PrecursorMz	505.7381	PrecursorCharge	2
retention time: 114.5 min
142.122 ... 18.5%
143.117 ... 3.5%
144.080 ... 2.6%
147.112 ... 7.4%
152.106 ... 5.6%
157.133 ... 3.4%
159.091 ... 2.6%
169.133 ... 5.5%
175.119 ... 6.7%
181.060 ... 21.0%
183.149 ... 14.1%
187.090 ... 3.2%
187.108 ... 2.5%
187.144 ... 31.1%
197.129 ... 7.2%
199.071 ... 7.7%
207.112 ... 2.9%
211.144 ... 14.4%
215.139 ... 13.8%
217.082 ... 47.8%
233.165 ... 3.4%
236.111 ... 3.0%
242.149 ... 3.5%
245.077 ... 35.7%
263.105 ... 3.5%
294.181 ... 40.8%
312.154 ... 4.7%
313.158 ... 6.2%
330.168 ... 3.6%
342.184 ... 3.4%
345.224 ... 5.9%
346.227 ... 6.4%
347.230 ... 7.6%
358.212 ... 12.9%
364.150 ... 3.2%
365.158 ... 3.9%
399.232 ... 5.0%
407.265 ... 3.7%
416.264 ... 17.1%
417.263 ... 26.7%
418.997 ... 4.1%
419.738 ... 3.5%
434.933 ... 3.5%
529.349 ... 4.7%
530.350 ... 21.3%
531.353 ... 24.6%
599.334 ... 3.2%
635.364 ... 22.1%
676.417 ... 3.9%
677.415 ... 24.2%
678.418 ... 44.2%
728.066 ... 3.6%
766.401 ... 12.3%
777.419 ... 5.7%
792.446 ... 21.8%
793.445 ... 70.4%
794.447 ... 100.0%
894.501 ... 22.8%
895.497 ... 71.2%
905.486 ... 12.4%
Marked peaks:
147.112  y1 +K
294.181  y2 +F
407.265  y3 +I
635.364  y5 +MP
766.401  y6 +M
245.077  b2 +DE
217.082  a2
Peptide call: DEMMPIFK (confidence 0.98)
Modified residues: none; Molecular formula: C45H71N9O13S2; Theoretical neutral mass: 1009.4613 Da; Share of listed intensity explained: 19%; Cleavages seen: 5 of 7; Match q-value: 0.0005; Observed mass: 1009.462 Da; Residues whose order the peaks leave open: D1-E2, M4-P5

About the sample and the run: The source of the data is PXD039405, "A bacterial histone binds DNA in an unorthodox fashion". Sample details: organism: Bdellovibrio bacteriovorus; material: cells; extract: whole cell extract; method: Q Exactive, HCD, 120 min gradient. Digest: trypsin. Method used for fragmentation: HCD.